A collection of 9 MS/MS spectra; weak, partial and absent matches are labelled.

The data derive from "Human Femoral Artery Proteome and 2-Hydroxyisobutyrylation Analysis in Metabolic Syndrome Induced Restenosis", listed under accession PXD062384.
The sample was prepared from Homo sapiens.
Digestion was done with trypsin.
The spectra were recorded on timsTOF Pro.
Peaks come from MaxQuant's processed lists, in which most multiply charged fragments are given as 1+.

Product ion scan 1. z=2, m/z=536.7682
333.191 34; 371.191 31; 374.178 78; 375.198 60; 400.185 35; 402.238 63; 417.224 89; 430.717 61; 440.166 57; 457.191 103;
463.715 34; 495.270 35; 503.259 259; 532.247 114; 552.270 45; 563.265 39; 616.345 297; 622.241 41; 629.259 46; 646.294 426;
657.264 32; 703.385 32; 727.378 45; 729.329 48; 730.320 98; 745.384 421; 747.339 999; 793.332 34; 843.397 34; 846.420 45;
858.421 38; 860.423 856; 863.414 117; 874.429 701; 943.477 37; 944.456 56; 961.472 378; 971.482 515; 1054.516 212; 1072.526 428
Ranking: {"TPEELQAER": 0.99}
Annotation:
y3	375.198
y4	503.259
y5	616.345
y6	745.384
y7	874.429
y8	971.482
b4	457.191
y6-H2O	727.378
b5-H2O	552.270
p	1072.526
int. ELQ	371.191

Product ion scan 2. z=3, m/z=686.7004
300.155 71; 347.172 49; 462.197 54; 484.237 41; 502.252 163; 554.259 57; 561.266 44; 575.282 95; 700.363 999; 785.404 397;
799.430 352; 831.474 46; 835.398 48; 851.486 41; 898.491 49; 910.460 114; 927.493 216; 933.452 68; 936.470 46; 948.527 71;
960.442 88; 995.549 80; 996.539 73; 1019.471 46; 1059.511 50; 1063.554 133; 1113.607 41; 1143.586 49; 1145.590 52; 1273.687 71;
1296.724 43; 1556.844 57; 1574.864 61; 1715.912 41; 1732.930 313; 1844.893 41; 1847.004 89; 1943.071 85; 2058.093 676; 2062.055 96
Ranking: {"DPLSANHSLKPLPSVPEEK": 0.90}
Annotation:
y4	502.252
y7	785.404
y8	898.491
y9	995.549
y14	1574.864
y16	1732.930
y18	1943.071
b5	484.237
b10	1063.554
b12	1273.687
b15	1556.844
y16-NH3	1715.912
b11-NH3	1143.586
p	2058.093

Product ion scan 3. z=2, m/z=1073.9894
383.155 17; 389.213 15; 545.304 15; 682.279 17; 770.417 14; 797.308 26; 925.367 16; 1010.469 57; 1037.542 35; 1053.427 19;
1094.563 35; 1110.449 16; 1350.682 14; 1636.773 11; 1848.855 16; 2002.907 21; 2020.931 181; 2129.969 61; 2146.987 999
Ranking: {"AFRC(cam)ETC(cam)GASFVRDDSLR": 0.60}
Annotation:
y9	1094.563
b7	925.367
b9	1053.427
p	2146.987

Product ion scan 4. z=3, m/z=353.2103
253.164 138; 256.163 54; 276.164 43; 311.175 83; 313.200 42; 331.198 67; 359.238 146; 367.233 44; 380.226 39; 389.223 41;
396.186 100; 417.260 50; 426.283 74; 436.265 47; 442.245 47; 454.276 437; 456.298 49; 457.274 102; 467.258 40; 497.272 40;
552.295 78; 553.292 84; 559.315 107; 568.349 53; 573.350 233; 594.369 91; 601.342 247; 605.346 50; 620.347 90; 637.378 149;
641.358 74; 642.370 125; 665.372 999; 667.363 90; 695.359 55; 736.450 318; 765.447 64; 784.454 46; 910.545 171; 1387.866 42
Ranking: {"FLRPSPNVK": 0.90}
Annotation:
y4	457.274
y6	641.358
y8	910.545
b3	417.260
b5	601.342
a5	573.350

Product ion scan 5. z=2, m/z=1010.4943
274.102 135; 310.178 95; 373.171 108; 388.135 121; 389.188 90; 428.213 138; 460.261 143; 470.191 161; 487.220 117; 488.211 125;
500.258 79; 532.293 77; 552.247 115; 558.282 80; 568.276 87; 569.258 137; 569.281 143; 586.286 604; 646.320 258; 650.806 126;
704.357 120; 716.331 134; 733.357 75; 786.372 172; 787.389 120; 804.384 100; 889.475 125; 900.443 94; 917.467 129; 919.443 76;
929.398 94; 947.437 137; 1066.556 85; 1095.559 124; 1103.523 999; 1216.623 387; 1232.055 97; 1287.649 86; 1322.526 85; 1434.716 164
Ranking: {"SADVNVFAIGVEDADEGALK": 0.90}
Annotation:
y9	947.437
y11	1103.523
y12	1216.623
y13	1287.649
y14	1434.716
b3	274.102
b4	373.171
b5	487.220
b6	586.286
b7	733.357
b8	804.384
b9	917.467
b5-NH3	470.191
b6-H2O	568.276
b6-NH3	569.258
b7-NH3	716.331
b8-H2O	786.372
b9-NH3	900.443
a9	889.475
int. DVNV	428.213
int. VNVF	460.261

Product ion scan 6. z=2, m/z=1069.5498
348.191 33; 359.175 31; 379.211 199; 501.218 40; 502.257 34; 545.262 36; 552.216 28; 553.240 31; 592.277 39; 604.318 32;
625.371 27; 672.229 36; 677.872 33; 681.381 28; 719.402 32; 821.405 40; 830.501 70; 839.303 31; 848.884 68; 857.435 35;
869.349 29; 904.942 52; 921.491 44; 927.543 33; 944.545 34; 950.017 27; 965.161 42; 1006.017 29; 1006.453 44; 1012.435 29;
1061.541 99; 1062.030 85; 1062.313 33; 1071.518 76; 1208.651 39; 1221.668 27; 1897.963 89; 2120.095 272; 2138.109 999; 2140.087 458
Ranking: {"QLHPQLLLPDDYLDC(cam)LGK": 0.60}
Annotation:
y5	592.277
b3	379.211
b5	604.318
b7	830.501
p	2138.109

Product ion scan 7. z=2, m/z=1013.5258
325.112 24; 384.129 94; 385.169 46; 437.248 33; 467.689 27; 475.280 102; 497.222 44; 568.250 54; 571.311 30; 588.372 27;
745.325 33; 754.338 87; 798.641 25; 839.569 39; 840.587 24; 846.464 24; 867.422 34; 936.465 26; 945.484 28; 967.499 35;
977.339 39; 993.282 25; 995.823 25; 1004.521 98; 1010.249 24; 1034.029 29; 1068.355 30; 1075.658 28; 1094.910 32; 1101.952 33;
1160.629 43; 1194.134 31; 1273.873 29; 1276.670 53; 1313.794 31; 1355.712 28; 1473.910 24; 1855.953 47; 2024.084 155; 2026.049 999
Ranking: {"HDMLAWINESLQLNLTK": 0.90}
Annotation:
y4	475.280
y5	588.372
b3	384.129
b4	497.222
b5	568.250
b6	754.338
b7	867.422
y10-H2O++	571.311
y16-NH3++	936.465
p-H2O++	1004.521
p	2026.049

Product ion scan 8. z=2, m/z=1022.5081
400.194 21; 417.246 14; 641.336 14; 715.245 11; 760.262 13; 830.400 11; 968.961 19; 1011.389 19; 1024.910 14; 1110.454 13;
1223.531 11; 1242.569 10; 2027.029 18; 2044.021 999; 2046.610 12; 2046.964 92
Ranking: {"RQDQLQLLMEEQDLER": 0.60}
Annotation:
y3	417.246
b3	400.194
b5	641.336
p	2044.021

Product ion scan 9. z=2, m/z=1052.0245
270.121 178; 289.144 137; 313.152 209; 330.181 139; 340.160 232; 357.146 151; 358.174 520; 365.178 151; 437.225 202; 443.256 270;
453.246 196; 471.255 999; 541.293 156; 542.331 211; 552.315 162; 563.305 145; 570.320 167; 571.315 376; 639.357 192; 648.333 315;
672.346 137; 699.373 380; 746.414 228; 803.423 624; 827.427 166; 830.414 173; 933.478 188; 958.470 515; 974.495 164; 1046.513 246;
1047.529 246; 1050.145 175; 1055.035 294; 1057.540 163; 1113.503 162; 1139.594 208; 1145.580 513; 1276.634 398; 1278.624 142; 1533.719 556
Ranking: {"SAQALVEQMVNEGVNADSIK": 0.90}
Annotation:
y7	746.414
y8	803.423
y10	1046.513
y11	1145.580
y12	1276.634
y14	1533.719
b4	358.174
b5	471.255
b6	570.320
b7	699.373
b8	827.427
b9	958.470
b10	1057.540
b4-H2O	340.160
b5-H2O	453.246
b6-H2O	552.315
a6	542.331